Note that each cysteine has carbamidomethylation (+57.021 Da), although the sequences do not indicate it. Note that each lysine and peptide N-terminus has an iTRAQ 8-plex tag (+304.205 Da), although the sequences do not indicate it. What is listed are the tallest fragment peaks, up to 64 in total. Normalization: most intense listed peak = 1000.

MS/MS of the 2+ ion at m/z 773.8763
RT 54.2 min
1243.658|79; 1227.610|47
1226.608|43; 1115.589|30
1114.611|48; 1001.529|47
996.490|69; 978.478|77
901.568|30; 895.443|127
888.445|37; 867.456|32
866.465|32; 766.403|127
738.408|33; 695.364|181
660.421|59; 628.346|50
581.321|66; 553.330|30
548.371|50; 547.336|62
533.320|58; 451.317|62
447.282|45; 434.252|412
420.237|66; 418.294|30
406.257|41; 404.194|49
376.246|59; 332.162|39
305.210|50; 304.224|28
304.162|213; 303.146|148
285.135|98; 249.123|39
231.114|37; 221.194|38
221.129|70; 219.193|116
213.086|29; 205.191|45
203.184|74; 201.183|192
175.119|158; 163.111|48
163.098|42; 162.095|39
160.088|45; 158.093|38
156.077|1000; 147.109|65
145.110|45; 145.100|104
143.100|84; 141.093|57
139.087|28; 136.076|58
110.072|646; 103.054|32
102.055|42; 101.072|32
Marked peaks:
y1+ +H	156.08
y2+ +F	303.15
y3+ +T	404.19
b1+ +E	434.25
b2+ +F	581.32
b3+ +N	695.36
b4+ +A	766.40
b5+ +E	895.44
b6+ +T	996.49
y2-H2O+	285.14
b6-H2O+	978.48
b8-H2O+	1226.61
a1+	406.26
a2+	553.33
a4+	738.41
internal-TF-CO	221.13
internal-TF-H2O	231.11
internal-TF	249.12
imm E	102.06
imm H	110.07
intact tag	305.21
b8-H2O+ M+1	1227.61
Interpretation: EFNAETFTFH
Confidence: 99%
Formula: C65[13C]7H99N16[15N]O21; Calculated monoisotopic mass: 1545.7407 Da; Error: -1.7 ppm; Intensity explained: 58%; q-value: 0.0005; Species: Homo sapiens; Peptide ends: one end was not made by the enzyme

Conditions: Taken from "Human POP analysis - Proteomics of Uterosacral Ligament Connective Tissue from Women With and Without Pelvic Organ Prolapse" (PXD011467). Source species: Homo sapiens. Conditions of this sample: material: uterosacral ligament connective tissue. Enzyme used for proteolysis: trypsin. Recorded on Q Exactive.